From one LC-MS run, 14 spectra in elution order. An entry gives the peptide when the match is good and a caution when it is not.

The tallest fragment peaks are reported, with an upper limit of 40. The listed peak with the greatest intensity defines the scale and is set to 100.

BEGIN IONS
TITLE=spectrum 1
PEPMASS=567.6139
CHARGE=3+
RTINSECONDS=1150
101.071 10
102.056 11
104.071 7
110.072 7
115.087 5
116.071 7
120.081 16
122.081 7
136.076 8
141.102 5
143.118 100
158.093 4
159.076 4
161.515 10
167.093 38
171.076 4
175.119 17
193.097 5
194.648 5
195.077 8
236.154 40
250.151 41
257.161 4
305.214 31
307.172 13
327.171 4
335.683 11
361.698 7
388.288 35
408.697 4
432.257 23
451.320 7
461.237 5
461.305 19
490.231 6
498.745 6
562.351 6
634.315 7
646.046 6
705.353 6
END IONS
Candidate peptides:
1) [TMTpro]-H[Carbamidomethyl]NGPNDASDGTVR	0.90
Calculated monoisotopic mass: 1699.8199 Da | Bond coverage: 7 of 12 | Taxon: Homo sapiens
Ion assignments: 110.072: imm(H); 158.093: y1-NH3; 175.119: y1; 250.151: b1 2+; 257.161: y2-NH3; 305.214: whole tag; 307.172: b2 2+; 327.171: b3-NH3 2+; 335.683: b3 2+; 432.257: y4; 490.231: b6-NH3 2+; 498.745: b6 2+; 634.315: y6; 705.353: y7

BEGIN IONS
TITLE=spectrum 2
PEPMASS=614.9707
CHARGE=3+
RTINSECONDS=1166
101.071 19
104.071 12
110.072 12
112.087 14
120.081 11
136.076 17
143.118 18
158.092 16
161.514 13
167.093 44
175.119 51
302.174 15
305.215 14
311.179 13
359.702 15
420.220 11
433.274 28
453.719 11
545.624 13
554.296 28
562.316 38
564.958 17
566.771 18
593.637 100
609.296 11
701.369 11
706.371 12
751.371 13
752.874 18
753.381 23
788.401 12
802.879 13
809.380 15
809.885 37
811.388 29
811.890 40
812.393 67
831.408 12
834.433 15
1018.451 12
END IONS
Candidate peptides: unknown

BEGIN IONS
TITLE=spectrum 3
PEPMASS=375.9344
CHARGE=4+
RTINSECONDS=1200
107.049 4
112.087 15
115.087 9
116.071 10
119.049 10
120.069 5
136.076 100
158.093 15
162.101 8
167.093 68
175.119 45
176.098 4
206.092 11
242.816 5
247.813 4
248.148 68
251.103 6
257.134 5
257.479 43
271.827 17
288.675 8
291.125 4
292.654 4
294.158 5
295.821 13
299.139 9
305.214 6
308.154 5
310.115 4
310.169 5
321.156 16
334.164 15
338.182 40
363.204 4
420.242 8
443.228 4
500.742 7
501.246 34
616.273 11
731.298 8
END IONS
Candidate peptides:
1) [TMTpro]-DRH[Carbamidomethyl]DDYYR	0.75
Ion assignments: 112.087: imm(R-NH3); 136.076: imm(Y); 158.093: y1-NH3; 175.119: y1; 257.479: b3 3+; 288.675: b2 2+; 295.821: b4 3+; 305.214: whole tag; 310.115: int(H[Carbamidomethyl]D); 321.156: y2-NH3; 334.164: b5 3+; 338.182: y2; 420.242: b1; 443.228: b4 2+; 500.742: b5 2+; 501.246: y3; 616.273: y4; 731.298: y5

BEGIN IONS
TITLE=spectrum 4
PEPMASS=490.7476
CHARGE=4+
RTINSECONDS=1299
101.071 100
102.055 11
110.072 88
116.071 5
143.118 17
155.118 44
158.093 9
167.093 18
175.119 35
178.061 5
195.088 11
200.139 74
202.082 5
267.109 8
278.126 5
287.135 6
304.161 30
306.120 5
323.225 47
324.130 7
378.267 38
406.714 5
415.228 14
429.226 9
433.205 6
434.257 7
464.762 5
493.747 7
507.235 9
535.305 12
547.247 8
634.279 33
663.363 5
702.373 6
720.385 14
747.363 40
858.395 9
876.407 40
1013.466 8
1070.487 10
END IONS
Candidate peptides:
1) [TMTpro]-AVTE[Carbamidomethyl]QGHELSNEER	0.40
2) [TMTpro]-AVTEQGH[Carbamidomethyl]ELSNEER	0.30
The peaks do not settle the modification site.
Ion assignments for the leading candidate: 101.071: imm(Q); 102.055: imm(E); 110.072: imm(H); 158.093: y1-NH3; 167.093: int(GH-CO); 175.119: y1; 195.088: int(GH); 202.082: int(SN); 267.109: int(HE); 287.135: y2-NH3; 304.161: y2; 306.120: int(GHE-H2O); 324.130: int(GHE); 433.205: y3; 507.235: y8 2+; 547.247: y4; 634.279: y5; 747.363: y6; 858.395: y7-H2O; 876.407: y7; 1013.466: y8; 1070.487: y9

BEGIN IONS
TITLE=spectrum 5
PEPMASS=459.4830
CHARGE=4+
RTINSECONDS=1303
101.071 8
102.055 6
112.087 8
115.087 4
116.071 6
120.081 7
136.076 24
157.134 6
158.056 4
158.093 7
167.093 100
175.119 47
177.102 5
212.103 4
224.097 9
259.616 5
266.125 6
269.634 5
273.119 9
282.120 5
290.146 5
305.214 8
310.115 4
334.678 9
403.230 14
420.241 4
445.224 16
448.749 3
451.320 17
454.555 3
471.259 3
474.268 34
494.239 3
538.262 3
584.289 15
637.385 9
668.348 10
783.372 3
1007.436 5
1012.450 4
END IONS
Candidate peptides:
1) [TMTpro]-DRGQYQDH[Carbamidomethyl]AIDR	0.90
Calculated monoisotopic mass: 1833.9043 Da | Bond coverage: 7 of 11 | Taxon: Homo sapiens
Ion assignments: 101.071: imm(Q); 112.087: imm(R-NH3); 136.076: imm(Y); 158.093: y1-NH3; 175.119: y1; 266.125: int(H[Carbamidomethyl]A); 273.119: y2-NH3; 282.120: int(DH[Carbamidomethyl]-CO); 290.146: y2; 305.214: whole tag; 310.115: int(DH[Carbamidomethyl]); 334.678: y5 2+; 403.230: y3; 420.241: b1; 454.555: b8 3+; 474.268: y4; 494.239: int(DH[Carbamidomethyl]AI); 584.289: b7 2+; 668.348: y5; 783.372: y6

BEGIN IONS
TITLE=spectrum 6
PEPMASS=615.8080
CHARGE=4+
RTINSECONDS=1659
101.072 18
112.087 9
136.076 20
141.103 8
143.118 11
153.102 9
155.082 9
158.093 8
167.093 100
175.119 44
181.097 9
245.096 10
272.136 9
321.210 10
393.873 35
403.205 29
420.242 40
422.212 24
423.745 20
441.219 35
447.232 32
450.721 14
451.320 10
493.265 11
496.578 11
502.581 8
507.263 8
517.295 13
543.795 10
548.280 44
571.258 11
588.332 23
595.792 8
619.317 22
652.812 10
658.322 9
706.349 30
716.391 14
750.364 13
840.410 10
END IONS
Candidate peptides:
1) [TMTpro]-DPAQPM[Oxidation]SPGEATQSGARPADR as its M+1 isotope	0.75
Ion assignments: 101.072: imm(Q); 112.087: imm(R-NH3); 158.093: y1-NH3; 175.119: y1; 181.097: y3 2+; 272.136: y2-H2O; 420.242: b1; 517.295: b2; 588.332: b3; 658.322: y13 2+; 716.391: b4; 750.364: y15 2+

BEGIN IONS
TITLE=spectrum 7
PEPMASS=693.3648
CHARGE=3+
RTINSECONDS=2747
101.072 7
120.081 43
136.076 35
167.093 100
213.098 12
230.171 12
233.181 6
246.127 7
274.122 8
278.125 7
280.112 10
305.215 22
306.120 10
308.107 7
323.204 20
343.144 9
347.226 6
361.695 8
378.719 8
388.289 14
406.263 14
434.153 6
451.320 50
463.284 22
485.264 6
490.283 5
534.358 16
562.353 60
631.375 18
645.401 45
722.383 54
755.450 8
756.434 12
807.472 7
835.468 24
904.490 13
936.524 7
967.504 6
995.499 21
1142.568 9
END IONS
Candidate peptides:
1) [TMTpro]-TGVC[Carbamidomethyl]IC[Carbamidomethyl]FYQH[Carbamidomethyl]K[TMTpro]	0.90
Calculated monoisotopic mass: 2077.0734 Da | Bond coverage: 9 of 10 | Taxon: Homo sapiens
Ion assignments: 101.072: imm(Q); 120.081: imm(F); 136.076: imm(Y); 246.127: int(C[Carbamidomethyl]I-CO); 274.122: int(C[Carbamidomethyl]I); 280.112: int(C[Carbamidomethyl]F-CO); 305.215: whole tag; 308.107: int(C[Carbamidomethyl]F); 323.204: y2 2+; 378.719: y3-NH3 2+; 406.263: b1; 434.153: int(C[Carbamidomethyl]IC[Carbamidomethyl]); 451.320: y1; 463.284: b2; 534.358: a3; 562.353: b3; 645.401: y2; 722.383: b4; 755.450: y3-H2O; 756.434: y3-NH3; 807.472: a5; 835.468: b5; 936.524: y4; 967.504: a6; 995.499: b6; 1142.568: b7

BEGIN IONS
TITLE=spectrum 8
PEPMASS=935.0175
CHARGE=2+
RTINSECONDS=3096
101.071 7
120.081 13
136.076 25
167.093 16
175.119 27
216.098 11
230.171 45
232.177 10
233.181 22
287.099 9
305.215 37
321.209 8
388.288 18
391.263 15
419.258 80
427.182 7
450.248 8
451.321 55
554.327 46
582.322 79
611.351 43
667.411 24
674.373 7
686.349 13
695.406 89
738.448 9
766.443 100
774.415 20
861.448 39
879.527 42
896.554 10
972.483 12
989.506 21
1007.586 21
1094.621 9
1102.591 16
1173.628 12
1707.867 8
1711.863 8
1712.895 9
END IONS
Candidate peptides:
1) [TMTpro]-NYLALQSYC[Carbamidomethyl]K[TMTpro] as its M+1 isotope	0.99
Calculated monoisotopic mass: 1867.0159 Da | Bond coverage: 9 of 9 | Taxon: Homo sapiens
Ion assignments: 101.071: imm(Q); 136.076: imm(Y); 216.098: int(QS); 305.215: whole tag; 391.263: a1; 419.258: b1; 451.321: y1; 554.327: a2; 582.322: b2; 611.351: y2; 667.411: a3; 695.406: b3; 738.448: a4; 766.443: b4; 774.415: y3; 861.448: y4; 879.527: b5; 972.483: y5-NH3; 989.506: y5; 1007.586: b6; 1094.621: b7; 1102.591: y6; 1173.628: y7

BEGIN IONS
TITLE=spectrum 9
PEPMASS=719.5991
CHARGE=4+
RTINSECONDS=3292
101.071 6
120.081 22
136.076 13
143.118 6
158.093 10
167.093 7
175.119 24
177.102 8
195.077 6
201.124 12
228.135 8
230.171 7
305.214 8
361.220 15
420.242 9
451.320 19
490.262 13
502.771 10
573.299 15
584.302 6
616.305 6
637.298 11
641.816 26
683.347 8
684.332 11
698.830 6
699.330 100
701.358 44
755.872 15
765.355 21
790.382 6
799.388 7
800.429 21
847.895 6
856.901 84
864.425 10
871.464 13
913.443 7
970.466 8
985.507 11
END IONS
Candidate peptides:
1) [TMTpro]-DALRDEYDDLSDLNAVQM[Oxidation]ESVR as its M+1 isotope	0.99
Calculated monoisotopic mass: 2873.3674 Da | Bond coverage: 16 of 21 | Taxon: Homo sapiens
Ion assignments: 101.071: imm(Q); 136.076: imm(Y); 158.093: y1-NH3; 175.119: y1; 201.124: int(LS); 228.135: int(LN); 305.214: whole tag; 361.220: y3; 420.242: b1; 490.262: y4; 502.771: b6 2+; 573.299: y5-CH4SO; 584.302: b7 2+; 637.298: y5; 641.816: b8 2+; 699.330: b9 2+; 701.358: y6-CH4SO; 755.872: b10 2+; 765.355: y6; 790.382: b11-H2O 2+; 799.388: b11 2+; 800.429: y7-CH4SO; 847.895: b12-H2O 2+; 856.901: b12 2+; 864.425: y7; 871.464: y8-CH4SO; 913.443: b13 2+; 970.466: b14 2+; 985.507: y9-CH4SO

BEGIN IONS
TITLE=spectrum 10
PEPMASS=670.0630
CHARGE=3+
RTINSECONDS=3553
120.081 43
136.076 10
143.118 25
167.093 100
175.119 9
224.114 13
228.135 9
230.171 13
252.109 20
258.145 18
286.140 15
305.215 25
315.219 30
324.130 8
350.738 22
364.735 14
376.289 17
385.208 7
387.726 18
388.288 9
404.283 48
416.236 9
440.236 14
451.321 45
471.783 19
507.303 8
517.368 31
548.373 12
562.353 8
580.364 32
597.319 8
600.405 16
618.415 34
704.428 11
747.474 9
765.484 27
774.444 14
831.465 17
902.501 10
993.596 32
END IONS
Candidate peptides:
1) [TMTpro]-VITFIDLAGH[Carbamidomethyl]EK[TMTpro]	0.90
Calculated monoisotopic mass: 2007.1650 Da | Bond coverage: 10 of 11 | Taxon: Homo sapiens
Ion assignments: 120.081: imm(F); 224.114: int(GH[Carbamidomethyl]-CO); 252.109: int(GH[Carbamidomethyl]); 305.215: whole tag; 324.130: int(H[Carbamidomethyl]E); 376.289: a1; 387.726: y3 2+; 404.283: b1; 416.236: y4 2+; 451.321: y1; 517.368: b2; 562.353: y2-H2O; 580.364: y2; 600.405: b3-H2O; 618.415: b3; 747.474: b4-H2O; 765.484: b4; 774.444: y3; 831.465: y4; 902.501: y5; 993.596: b6

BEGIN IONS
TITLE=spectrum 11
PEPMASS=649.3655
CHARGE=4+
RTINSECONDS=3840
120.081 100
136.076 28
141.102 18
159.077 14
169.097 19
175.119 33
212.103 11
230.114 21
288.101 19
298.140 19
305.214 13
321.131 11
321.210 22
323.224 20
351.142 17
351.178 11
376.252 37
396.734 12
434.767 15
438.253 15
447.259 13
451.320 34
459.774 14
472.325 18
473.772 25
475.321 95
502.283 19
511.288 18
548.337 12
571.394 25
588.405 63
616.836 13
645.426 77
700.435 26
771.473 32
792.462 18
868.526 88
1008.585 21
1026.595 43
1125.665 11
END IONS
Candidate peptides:
1) [TMTpro]-AVIGM[Oxidation]TAGATGAFVGTPAEVALIR as its M+1 isotope	0.99
Calculated monoisotopic mass: 2592.4270 Da | Bond coverage: 13 of 23 | Taxon: Homo sapiens
Ion assignments: 120.081: imm(F); 141.102: int(PA-CO); 159.077: int(TG); 169.097: int(PA); 175.119: y1; 212.103: int(TAG-H2O); 230.114: int(TAG); 298.140: int(PAE); 305.214: whole tag; 376.252: b1; 434.767: y8 2+; 472.325: y4; 475.321: b2; 571.394: y5; 588.405: b3; 645.426: b4; 700.435: y6; 771.473: y7; 792.462: b5; 868.526: y8; 1008.585: y10-H2O; 1026.595: y10; 1125.665: y11

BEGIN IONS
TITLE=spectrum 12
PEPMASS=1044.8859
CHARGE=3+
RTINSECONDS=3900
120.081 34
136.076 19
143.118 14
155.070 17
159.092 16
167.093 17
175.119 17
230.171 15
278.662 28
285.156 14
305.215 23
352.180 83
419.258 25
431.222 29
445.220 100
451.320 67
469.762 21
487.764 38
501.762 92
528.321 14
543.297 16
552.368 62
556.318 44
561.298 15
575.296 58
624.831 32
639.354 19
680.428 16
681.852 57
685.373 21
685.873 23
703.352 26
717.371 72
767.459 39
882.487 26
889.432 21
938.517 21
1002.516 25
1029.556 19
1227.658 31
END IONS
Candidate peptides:
1) [TMTpro]-NHM[Oxidation]WIFVNALIENPTFDSQTK[TMTpro] as its M+3 isotope	0.99
Calculated monoisotopic mass: 3128.6250 Da | Bond coverage: 16 of 20 | Taxon: Homo sapiens
Ion assignments: 120.081: imm(F); 159.092: imm(W); 278.662: b2 2+; 285.156: int(VNA); 305.215: whole tag; 352.180: b3 2+; 419.258: b1; 445.220: b4 2+; 451.320: y1; 501.762: b5 2+; 528.321: a2; 552.368: y2; 556.318: b2; 575.296: b6 2+; 624.831: b7 2+; 639.354: b3-CH4SO; 680.428: y3; 681.852: b8 2+; 703.352: b3; 717.371: b9 2+; 767.459: y4; 882.487: y5; 889.432: b4; 938.517: b5-CH4SO; 1002.516: b5; 1029.556: y6; 1227.658: y8

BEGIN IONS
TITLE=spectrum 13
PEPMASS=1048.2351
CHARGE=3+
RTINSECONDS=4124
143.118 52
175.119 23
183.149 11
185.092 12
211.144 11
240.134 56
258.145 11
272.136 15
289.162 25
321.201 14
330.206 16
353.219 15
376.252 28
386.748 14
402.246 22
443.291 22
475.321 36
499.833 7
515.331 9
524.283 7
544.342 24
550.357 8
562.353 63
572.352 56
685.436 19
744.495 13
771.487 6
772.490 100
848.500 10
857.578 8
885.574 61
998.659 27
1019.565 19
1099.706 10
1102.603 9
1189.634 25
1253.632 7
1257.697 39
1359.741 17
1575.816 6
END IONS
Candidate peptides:
1) [TMTpro]-AVSPLLLTTTNSSEGLSM[Oxidation]GNYIGLINR as its M+1 isotope	0.98
Calculated monoisotopic mass: 3140.6712 Da | Bond coverage: 16 of 26 | Taxon: Homo sapiens
Ion assignments: 175.119: y1; 183.149: int(PL-CO); 185.092: int(SP); 211.144: int(PL); 240.134: int(GLS-H2O); 258.145: int(GLS); 272.136: y2-NH3; 289.162: y2; 376.252: b1; 402.246: y3; 475.321: b2; 515.331: y4; 544.342: b3-H2O; 562.353: b3; 572.352: y5; 685.436: y6; 744.495: a5; 772.490: b5; 848.500: y7; 857.578: a6; 885.574: b6; 998.659: b7; 1019.565: y9; 1099.706: b8; 1102.603: y10-CH4SO; 1189.634: y11-CH4SO; 1253.632: y11; 1359.741: y13-CH4SO; 1575.816: y15-CH4SO

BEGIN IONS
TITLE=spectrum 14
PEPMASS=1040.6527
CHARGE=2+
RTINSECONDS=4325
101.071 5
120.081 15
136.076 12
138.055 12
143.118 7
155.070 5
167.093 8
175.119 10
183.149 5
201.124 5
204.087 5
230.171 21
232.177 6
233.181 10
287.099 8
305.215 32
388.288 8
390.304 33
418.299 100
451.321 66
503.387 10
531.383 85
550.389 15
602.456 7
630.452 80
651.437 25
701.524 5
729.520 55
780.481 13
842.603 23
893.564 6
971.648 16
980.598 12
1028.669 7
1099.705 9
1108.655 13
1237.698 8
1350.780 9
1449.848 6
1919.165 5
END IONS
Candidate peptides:
1) [TMTpro]-LIVVLEGASLETVK[TMTpro] as its M+1 isotope	0.99
Calculated monoisotopic mass: 2078.2848 Da | Bond coverage: 13 of 13 | Taxon: Homo sapiens
Ion assignments: 201.124: int(SL); 305.215: whole tag; 390.304: a1; 418.299: b1; 451.321: y1; 503.387: a2; 531.383: b2; 550.389: y2; 602.456: a3; 630.452: b3; 651.437: y3; 701.524: a4; 729.520: b4; 780.481: y4; 842.603: b5; 893.564: y5; 971.648: b6; 980.598: y6; 1028.669: b7; 1099.705: b8; 1108.655: y8; 1237.698: y9; 1350.780: y10; 1449.848: y11

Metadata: Origin (species): Homo sapiens. Time-resolved IMPRINTS-CETSA was used to profile changes in protein thermal stability and abundance in HEK293 cells treated with urolithin. Cells from three biological replicates treated with DMSO or urolithin for 30 min, 2 h, 6 h and 12 h were heated and multiplexed with TMT16 labels, and each multiplex was fractionated before LC-MS. HEK293 cells treated, heat-challenged (IMPRINTS-CETSA), soluble proteins digested, TMT16-labelled, pooled and fractionated offline; fractions analysed by LC-MS/MS on a Q Exactive. Recorded for this sample: strain: HEK293; material: cells; fraction: 18. Digested with trypsin. The measurements used Q Exactive as the mass spectrometer and HCD for fragmentation.